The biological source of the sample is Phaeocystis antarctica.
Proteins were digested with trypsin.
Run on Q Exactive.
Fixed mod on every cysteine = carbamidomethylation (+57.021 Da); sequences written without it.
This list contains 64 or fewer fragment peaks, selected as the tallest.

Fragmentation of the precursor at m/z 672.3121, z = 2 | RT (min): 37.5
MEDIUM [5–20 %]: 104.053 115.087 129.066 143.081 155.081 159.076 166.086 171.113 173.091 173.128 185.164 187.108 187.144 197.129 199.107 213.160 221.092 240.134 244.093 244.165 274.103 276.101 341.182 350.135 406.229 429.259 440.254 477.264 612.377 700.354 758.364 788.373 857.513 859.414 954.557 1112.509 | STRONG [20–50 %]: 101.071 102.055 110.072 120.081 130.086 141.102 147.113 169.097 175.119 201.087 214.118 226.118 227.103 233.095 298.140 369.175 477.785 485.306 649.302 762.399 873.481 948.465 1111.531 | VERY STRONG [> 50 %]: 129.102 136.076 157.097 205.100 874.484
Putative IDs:
1. TMYGELGDASATK (99%)
Elemental formula: C56H90N14O22S | Explained intensity: 32% | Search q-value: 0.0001 | Neutral mass: 1342.610 Da
Marked peaks:
imm E 102.055
imm M 104.053
y1-H2O 129.102
y1-NH3 130.086
imm Y 136.076
y1 147.113
a2 205.100
b2 233.095
internal GDA 244.093
internal DAS 274.103
internal YGE 350.135
y4 406.229
y5 477.264
y8 762.399
y10 948.465
y11 1111.531